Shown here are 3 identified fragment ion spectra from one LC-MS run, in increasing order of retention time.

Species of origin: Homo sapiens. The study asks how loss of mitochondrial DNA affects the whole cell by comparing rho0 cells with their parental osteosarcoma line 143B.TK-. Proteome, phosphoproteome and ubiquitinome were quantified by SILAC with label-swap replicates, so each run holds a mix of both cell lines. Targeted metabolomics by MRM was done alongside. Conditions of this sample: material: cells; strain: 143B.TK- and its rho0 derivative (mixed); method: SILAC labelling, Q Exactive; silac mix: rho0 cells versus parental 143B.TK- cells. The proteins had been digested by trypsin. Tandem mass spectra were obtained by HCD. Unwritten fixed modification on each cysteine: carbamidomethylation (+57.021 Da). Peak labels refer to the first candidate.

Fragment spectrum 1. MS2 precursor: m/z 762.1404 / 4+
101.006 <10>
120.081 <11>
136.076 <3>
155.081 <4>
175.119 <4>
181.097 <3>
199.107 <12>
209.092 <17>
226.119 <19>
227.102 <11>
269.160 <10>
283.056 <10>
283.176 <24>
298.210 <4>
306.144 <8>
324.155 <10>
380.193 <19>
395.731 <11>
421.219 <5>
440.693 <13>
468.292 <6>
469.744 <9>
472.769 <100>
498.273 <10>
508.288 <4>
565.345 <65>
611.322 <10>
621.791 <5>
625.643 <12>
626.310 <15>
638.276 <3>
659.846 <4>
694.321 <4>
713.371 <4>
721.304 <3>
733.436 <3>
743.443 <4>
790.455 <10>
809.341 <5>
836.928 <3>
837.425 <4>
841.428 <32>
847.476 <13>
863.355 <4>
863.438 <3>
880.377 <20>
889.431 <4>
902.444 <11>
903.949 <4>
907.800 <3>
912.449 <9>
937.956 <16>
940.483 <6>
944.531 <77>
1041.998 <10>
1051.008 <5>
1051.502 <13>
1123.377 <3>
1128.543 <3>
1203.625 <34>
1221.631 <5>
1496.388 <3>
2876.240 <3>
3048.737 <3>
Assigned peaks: 175.119: y1 | 468.292: y4 | 565.345: y5 | 283.176: y5^2 | 790.455: y7 | 395.731: y7^2 | 847.476: y8 | 944.531: y9 | 472.769: y9^2 | 508.288: y10^2 | 912.449: y18^2 | 907.800: y27^3 | 227.102: b2 | 324.155: b3 | 1221.631: b12 | 611.322: b12^2 | 659.846: b13^2 | 836.928: b16^2 | 1051.008: b21^2 | 903.949: y18-NH3^2 | 209.092: b2-H2O | 306.144: b3-H2O | 713.371: b7-H2O | 841.428: b8-H2O | 421.219: b8-H2O^2 | 469.744: b9-H2O^2 | 1203.625: b12-H2O | 863.438: b17-H2O^2 | 1041.998: b21-H2O^2 | 199.107: a2 | 155.081: PG internal | 226.119: QP internal | 380.193: PGPQ internal | 638.276: PPEQAD internal | 837.425: b16^2 iso1 | 1051.502: b21^2 iso1
Potential peptides: {"EPPPPGRQPPPAPPEQADGNAPGPQPPPVR picked at isotope +1": "fairly high"}
PTMs: none | Chemical formula: C135H206N40O41 | Share of listed intensity explained: 74% | From protein: Forkhead box protein C1 (FOXC1, Q12948) | Position in protein: 193-222

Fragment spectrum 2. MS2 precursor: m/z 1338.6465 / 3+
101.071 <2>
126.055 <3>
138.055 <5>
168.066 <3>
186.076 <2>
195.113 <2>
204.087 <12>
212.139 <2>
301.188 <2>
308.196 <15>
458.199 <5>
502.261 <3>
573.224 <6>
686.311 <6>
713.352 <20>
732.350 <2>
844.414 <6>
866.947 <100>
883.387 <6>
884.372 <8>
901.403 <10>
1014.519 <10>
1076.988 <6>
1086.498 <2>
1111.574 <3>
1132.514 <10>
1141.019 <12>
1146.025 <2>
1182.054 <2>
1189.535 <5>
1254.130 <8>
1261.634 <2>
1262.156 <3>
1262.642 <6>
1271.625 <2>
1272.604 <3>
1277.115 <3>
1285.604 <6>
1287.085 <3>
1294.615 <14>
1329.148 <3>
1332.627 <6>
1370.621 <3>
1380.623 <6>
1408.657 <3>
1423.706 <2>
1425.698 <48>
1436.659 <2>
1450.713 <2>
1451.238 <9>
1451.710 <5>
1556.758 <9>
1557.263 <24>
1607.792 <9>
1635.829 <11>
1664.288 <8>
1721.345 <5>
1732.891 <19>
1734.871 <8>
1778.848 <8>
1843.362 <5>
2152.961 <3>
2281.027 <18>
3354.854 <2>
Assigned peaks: 301.188: y3 | 502.261: y5 | 844.414: y8 | 1014.519: y10 | 1271.625: y12 | 1425.698: y14 | 713.352: y14^2 | 1635.829: y16 | 1732.891: y17 | 866.947: y17^2 | 1450.713: y28^2 | 1556.758: y30^2 | 1664.288: y32^2 | 458.199: b4 | 573.224: b5 | 686.311: b6 | 901.403: b8 | 1370.621: b12 | 2152.961: b20 | 1076.988: b20^2 | 2281.027: b21 | 1141.019: b21^2 | 1189.535: b22^2 | 1294.615: b24^2 | 1408.657: y14-NH3 | 883.387: b8-H2O | 884.372: b8-NH3 | 1132.514: b21-NH3^2 | 1285.604: b24-H2O^2 | 1332.627: parent-NH3^3 | 195.113: PP internal | 308.196: PPL internal | 101.071: imm. Q | 1557.263: y30^2 iso1
Potential peptides: {"NSQQDLNTPDTRPAGLEEADQPPLPGEQGINLDNSGPK picked at isotope +1": "fairly high"}
PTMs: none | Chemical formula: C167H266N50O65 | Share of listed intensity explained: 76% | From protein: Nuclear receptor coactivator 6 (NCOA6, Q14686) | Position in protein: 925-962

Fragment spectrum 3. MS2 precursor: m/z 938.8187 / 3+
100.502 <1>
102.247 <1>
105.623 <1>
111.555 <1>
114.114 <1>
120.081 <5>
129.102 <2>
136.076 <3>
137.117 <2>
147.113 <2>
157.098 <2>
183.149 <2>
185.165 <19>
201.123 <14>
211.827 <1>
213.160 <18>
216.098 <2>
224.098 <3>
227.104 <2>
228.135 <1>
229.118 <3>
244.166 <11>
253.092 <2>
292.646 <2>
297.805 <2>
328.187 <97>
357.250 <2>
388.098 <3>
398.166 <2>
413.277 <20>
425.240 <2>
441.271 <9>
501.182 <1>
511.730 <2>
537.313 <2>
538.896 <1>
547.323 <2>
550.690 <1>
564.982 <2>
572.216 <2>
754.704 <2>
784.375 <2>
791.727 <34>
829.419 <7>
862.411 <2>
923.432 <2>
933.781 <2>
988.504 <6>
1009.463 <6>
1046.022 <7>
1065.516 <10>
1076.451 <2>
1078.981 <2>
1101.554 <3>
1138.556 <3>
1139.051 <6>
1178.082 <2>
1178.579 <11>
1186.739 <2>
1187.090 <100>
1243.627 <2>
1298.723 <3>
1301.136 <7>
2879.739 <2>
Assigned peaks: 147.113: y1 | 244.166: y2 | 357.250: y3 | 988.504: y17^2 | 1046.022: y18^2 | 1138.556: y20^2 | 1187.090: y21^2 | 1243.627: y22^2 | 829.419: y22^3 | 1301.136: y23^2 | 213.160: b2 | 328.187: b3 | 441.271: b4 | 129.102: y1-H2O | 1178.082: y21-H2O^2 | 1178.579: y21-NH3^2 | 185.165: a2 | 413.277: a4 | 201.123: TV internal | 229.118: LD internal | 398.166: PGQD internal | 120.081: imm. F | 1139.051: y20^2 iso1
Potential peptides: {"VLDIPGQDSETVFDIQNDRNSILPK picked at isotope +1": "fairly high"}
PTMs: none | Chemical formula: C122H197N33O43 | Share of listed intensity explained: 74% | From protein: Serine/threonine-protein kinase N2 (PKN2, Q16513) | Position in protein: 595-619